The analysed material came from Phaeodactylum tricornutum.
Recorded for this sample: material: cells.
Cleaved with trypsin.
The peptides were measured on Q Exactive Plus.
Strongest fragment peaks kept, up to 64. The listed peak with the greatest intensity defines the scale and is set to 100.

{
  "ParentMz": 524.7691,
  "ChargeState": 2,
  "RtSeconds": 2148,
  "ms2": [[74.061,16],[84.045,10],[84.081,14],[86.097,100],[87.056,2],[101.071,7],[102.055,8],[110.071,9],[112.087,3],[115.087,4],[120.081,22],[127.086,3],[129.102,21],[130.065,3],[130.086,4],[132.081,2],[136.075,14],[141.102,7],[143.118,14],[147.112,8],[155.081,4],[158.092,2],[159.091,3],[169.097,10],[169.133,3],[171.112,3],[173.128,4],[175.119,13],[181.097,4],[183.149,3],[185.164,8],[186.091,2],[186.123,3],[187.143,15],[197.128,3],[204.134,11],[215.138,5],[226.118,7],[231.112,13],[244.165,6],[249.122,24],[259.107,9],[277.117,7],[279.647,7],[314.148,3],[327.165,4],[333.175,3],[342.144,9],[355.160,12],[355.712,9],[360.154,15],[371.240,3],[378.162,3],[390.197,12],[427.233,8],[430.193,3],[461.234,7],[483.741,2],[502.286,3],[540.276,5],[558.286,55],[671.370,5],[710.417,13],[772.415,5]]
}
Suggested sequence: EFTLPAGEGK - 99%
Modifications: none | Elemental formula: C47H73N11O16 | Matched intensity: 70% | Source protein: NAD-dependent epimerase/dehydratase domain-containing protein (PTTT1_LOCUS29762, A0A8J9TFB8) | Organism: Phaeodactylum tricornutum | Observed mass: 1047.524 Da | Order not shown by the fragments: E1-F2
Ions assigned: 147.112 = y1 | 204.134 = y2 | 333.175 = y3 | 390.197 = y4 | 461.234 = y5 | 558.286 = y6 | 279.647 = y6²⁺ | 671.370 = y7 | 772.415 = y8 | 277.117 = b2 | 378.162 = b3 | 129.102 = y1-H2O | 130.086 = y1-NH3 | 186.123 = y2-H2O | 540.276 = y6-H2O | 259.107 = b2-H2O | 360.154 = b3-H2O | 102.055 = a1 | 249.122 = a2 | 141.102 = internal PA-CO | 169.097 = internal PA | 187.143 = internal TL-CO | 197.128 = internal TL-H2O | 215.138 = internal TL | 226.118 = internal PAG | 355.160 = internal PAGE | 74.061 = imm T | 84.045 = imm E-H2O | 84.081 = imm K-NH3 | 86.097 = imm L/I | 120.081 = imm F